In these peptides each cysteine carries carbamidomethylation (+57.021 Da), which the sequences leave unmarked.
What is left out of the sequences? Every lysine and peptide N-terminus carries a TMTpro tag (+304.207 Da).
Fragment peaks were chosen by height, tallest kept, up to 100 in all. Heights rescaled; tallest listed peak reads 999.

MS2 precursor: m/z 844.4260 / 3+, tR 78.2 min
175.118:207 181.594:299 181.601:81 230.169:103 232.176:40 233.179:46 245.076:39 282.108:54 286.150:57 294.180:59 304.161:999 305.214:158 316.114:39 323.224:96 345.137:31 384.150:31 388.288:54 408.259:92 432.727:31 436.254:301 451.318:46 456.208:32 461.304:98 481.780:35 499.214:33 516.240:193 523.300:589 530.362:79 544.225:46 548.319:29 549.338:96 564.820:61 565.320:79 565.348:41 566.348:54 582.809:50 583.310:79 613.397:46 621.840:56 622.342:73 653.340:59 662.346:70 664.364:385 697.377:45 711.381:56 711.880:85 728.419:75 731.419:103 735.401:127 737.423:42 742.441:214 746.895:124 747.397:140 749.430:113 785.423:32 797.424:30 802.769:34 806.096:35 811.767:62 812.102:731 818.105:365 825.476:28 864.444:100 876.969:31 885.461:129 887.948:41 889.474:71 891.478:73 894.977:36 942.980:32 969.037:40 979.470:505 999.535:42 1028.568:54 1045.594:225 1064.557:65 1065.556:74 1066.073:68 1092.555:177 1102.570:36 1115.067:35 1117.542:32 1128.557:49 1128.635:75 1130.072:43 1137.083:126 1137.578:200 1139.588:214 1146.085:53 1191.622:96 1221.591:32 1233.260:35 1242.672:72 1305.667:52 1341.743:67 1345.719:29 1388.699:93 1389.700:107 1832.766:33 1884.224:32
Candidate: MLDAEDIVNT[+79.9663]PKPDER (99%)
Chemical formula: C93[13C]14H178N23[15N]4O38PS | Theoretical neutral mass: 2530.2636 Da | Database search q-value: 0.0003 | Order taken from the database: P11-K12, P13-D14
Fragment matches:
| m/z | ion |
|---|---|
| 175.118 | y1 |
| 245.076 | int. ED |
| 286.150 | y2-H2O |
| 304.161 | y2 |
| 305.214 | whole tag |
| 316.114 | int. DAE |
| 408.259 | a1 |
| 436.254 | b1 |
| 499.214 | y4-NH3 |
| 516.240 | y4 |
| 523.300 | y6++ |
| 530.362 | int. PK |
| 549.338 | b2 |
| 564.820 | y7-H3PO4++ |
| 565.320 | y7-H3PO4++ M+1 |
| 621.840 | y8-H3PO4++ |
| 622.342 | y8-H3PO4++ M+1 |
| 664.364 | b3 |
| 735.401 | b4 |
| 742.441 | int. PKPD |
| 785.423 | y11-H3PO4++ |
| 811.767 | precursor-H3PO4+++ |
| 864.444 | b5 |
| 942.980 | y14-H3PO4++ |
| 979.470 | b6 |
| 1028.568 | y6-NH3 |
| 1045.594 | y6 |
| 1064.557 | a7 |
| 1065.556 | a7 M+1 |
| 1092.555 | b7 |
| 1128.635 | y7-H3PO4 |
| 1191.622 | b8 |
| 1242.672 | y8-H3PO4 |
| 1305.667 | b9 |
| 1341.743 | y9-H3PO4 |
| 1388.699 | b10-H3PO4 |
| 1389.700 | b10-H3PO4 M+1 |

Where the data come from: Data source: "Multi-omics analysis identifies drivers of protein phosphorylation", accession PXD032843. The sample material stems from Mus musculus. The sample: strain: Collaborative Cross strains (mixed in multiplex); material: heart; treatment: fasted 6 hours; extract: Fe-NTA phosphopeptide enrichment; multiplexed samples: male and female mice of 58 Collaborative Cross strains plus pooled reference. Proteins were digested with trypsin. Fragmentation method: HCD.